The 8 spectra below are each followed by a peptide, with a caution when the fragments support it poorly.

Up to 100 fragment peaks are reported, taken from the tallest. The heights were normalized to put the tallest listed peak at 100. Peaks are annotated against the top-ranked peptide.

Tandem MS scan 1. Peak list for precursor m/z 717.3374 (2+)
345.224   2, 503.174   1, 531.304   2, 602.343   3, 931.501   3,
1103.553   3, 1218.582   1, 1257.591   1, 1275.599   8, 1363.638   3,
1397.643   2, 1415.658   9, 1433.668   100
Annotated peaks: 345.224 -> y3; 531.304 -> y4; 602.343 -> y5; 931.501 -> y7; 1103.553 -> y9; 1218.582 -> y10; 1275.599 -> y11; 503.174 -> b6; 1257.591 -> y11-18; 1433.668 -> parent
Assignment: ASGDGDK[hydroxyisobutyryl]DAWAVR [good, 90%]
Modifications: hydroxyisobutyrylation on K7 | Calculated mass: 1432.6583 Da | Mass error: +1.4 ppm | Share of listed intensity explained: 90% | Taxon: Mus musculus

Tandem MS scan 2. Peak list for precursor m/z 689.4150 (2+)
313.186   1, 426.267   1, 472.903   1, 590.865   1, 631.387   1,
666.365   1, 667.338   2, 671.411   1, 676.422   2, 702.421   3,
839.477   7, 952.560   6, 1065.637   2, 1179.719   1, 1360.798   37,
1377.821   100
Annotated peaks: 631.387 -> y4; 702.421 -> y5; 839.477 -> y6; 952.560 -> y7; 1065.637 -> y8; 313.186 -> b3; 426.267 -> b4; 676.422 -> b6; 1377.821 -> parent
Assignment: QAILLHAK[hydroxyisobutyryl]LER [speculative, 35%]

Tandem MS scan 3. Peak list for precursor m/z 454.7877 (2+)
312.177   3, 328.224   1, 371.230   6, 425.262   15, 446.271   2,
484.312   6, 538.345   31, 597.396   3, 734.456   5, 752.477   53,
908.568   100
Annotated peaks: 312.177 -> y2; 425.262 -> y3; 538.345 -> y4; 752.477 -> y5; 371.230 -> b3; 484.312 -> b4; 597.396 -> b5; 734.456 -> b6; 446.271 -> parent-17(2+); 908.568 -> parent; 328.224 -> int(K[hydroxyisobutyryl]L)
Assignment: GVK[hydroxyisobutyryl]LIHR [good, 90%]
Modifications: hydroxyisobutyrylation on K3 | Calculated mass: 907.5603 Da | Mass error: +0.6 ppm | Share of listed intensity explained: 100% | Taxon: Mus musculus

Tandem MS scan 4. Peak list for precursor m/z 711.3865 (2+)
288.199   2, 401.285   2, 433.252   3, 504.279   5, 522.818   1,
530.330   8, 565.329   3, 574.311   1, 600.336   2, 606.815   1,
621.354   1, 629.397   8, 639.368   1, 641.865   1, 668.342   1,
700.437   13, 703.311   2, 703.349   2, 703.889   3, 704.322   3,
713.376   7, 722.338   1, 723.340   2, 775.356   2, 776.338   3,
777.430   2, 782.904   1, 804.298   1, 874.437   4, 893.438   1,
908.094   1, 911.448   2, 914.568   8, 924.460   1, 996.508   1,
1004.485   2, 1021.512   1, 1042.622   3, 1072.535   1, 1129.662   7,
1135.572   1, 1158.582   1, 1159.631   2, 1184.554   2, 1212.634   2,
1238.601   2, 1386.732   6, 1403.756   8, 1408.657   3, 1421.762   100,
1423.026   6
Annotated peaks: 288.199 -> y2; 401.285 -> y3; 530.330 -> y4; 629.397 -> y5; 700.437 -> y6; 914.568 -> y7; 1042.622 -> y8; 1129.662 -> y9; 565.329 -> y9(2+); 722.338 -> b5; 704.322 -> b5-18; 775.356 -> b6-18; 776.338 -> b6-17; 874.437 -> b7-18; 1421.762 -> parent
Assignment: EYSQK[hydroxyisobutyryl]AVEILR [good, 90%]
Modifications: hydroxyisobutyrylation on K5 | Calculated mass: 1420.7562 Da | Mass error: +1.6 ppm | Share of listed intensity explained: 68% | Taxon: Mus musculus

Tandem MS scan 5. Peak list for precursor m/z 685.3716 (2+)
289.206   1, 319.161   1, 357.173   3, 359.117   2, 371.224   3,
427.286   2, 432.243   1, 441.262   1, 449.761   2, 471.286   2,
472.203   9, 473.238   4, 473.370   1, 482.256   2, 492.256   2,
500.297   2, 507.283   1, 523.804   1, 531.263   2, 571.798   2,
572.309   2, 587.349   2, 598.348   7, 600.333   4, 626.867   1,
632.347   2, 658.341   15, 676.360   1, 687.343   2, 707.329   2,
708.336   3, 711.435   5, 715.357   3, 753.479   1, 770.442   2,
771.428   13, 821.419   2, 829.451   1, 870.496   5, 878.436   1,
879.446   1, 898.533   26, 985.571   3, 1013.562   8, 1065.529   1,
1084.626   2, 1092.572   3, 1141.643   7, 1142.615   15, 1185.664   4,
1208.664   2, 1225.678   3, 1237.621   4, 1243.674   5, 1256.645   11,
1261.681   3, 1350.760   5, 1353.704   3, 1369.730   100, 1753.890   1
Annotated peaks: 587.349 -> y5; 898.533 -> y7; 1013.562 -> y8; 507.283 -> y8(2+); 1256.645 -> y10; 357.173 -> b3; 472.203 -> b4; 676.360 -> parent-18(2+); 1369.730 -> parent; 359.117 -> int(NED)
Assignment: INEDPK[hydroxyisobutyryl]DALLR [good, 90%]
Modifications: hydroxyisobutyrylation on K6 | Calculated mass: 1368.7249 Da | Mass error: +2.7 ppm | Share of listed intensity explained: 50%

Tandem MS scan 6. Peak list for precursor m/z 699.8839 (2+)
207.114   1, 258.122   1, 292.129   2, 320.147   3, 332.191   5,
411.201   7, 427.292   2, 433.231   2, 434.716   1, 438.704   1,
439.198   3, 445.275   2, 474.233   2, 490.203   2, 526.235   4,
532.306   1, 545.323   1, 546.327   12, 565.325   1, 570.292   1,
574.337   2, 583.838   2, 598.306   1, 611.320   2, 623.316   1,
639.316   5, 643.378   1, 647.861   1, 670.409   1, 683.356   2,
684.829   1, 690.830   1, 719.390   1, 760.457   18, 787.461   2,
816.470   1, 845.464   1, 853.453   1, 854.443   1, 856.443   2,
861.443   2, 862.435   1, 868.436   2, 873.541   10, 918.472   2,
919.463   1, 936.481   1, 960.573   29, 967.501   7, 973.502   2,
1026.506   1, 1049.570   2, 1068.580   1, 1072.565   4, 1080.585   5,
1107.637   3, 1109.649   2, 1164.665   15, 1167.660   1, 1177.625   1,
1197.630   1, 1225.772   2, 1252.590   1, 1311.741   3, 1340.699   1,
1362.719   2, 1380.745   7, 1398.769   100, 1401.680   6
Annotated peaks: 332.191 -> y3; 445.275 -> y4; 546.327 -> y5; 760.457 -> y6; 873.541 -> y7; 960.573 -> y8; 1107.637 -> y9; 1164.665 -> y10; 1311.741 -> y11; 292.129 -> b3; 439.198 -> b4; 526.235 -> b5; 639.316 -> b6; 853.453 -> b7; 545.323 -> y9-18(2+); 647.861 -> y11-17(2+); 936.481 -> b8-18; 1049.570 -> b9-18; 1177.625 -> b10-18; 207.114 -> a2; 411.201 -> a4; 611.320 -> a6; 1398.769 -> parent
Assignment: SFGFSLK[hydroxyisobutyryl]TIQGK [good, 90%]
Modifications: hydroxyisobutyrylation on K7 | Calculated mass: 1397.7555 Da | Mass error: -1.6 ppm | Share of listed intensity explained: 72% | Taxon: Mus musculus

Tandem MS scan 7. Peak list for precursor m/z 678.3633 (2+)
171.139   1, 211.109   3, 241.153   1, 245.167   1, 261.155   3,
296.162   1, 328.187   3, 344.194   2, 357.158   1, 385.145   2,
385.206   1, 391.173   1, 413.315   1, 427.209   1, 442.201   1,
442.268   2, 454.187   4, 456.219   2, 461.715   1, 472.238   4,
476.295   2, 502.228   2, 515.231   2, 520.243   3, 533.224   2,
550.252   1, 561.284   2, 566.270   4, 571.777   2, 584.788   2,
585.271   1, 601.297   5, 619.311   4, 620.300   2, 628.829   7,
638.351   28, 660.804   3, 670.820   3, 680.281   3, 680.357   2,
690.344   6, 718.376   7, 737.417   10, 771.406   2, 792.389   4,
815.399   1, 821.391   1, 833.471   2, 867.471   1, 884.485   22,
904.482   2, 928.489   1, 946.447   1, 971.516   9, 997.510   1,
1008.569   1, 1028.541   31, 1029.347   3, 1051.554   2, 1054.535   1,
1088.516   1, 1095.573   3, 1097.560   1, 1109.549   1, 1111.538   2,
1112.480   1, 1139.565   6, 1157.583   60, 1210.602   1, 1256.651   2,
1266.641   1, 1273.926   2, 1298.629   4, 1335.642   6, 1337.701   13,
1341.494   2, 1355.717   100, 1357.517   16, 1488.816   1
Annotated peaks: 261.155 -> y3; 638.351 -> y5; 737.417 -> y6; 884.485 -> y7; 971.516 -> y8; 1028.541 -> y9; 1157.583 -> y10; 1256.651 -> y11; 628.829 -> y11(2+); 328.187 -> b3; 385.206 -> b4; 472.238 -> b5; 619.311 -> b6; 718.376 -> b7; 1095.573 -> b9; 1139.565 -> y10-18; 601.297 -> b6-18; 1355.717 -> parent
Assignment: VVEGSFVYK[hydroxyisobutyryl]GGK [good, 85%]
Modifications: hydroxyisobutyrylation on K9 | Calculated mass: 1354.7133 Da | Mass error: -0.9 ppm | Share of listed intensity explained: 68% | Taxon: Mus musculus

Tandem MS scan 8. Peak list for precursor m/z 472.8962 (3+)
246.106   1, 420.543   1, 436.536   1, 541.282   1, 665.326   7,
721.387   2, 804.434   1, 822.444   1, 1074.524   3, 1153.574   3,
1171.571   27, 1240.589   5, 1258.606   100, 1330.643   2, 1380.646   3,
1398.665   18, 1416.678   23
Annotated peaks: 721.387 -> y5; 822.444 -> y6; 1074.524 -> y8; 1171.571 -> y9; 1258.606 -> y10; 665.326 -> y11(2+); 246.106 -> b3; 804.434 -> y6-18; 1153.574 -> y9-18; 1240.589 -> y10-18; 1416.678 -> parent
Assignment: SASPDHTC[Carbamidomethyl]IK[hydroxyisobutyryl]SK [good, 85%]
Modifications: carbamidomethylation on C8 and hydroxyisobutyrylation on K10 | Calculated mass: 1415.6715 Da | Mass error: -3.3 ppm | Share of listed intensity explained: 86% | Taxon: Mus musculus

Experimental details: This one is from Mus musculus. Kidney tissue ground in liquid nitrogen and lysed in 8 M urea with deacetylase inhibitors (NAM, TSA). Proteins reduced with DTT, alkylated with iodoacetamide and digested with trypsin. Lactyl-lysine peptides enriched, analysed by LC-MS/MS on a timsTOF Pro. Proteins were digested with trypsin. The measurements were made on timsTOF Pro. Note that fragments of known charge are reported as if singly charged.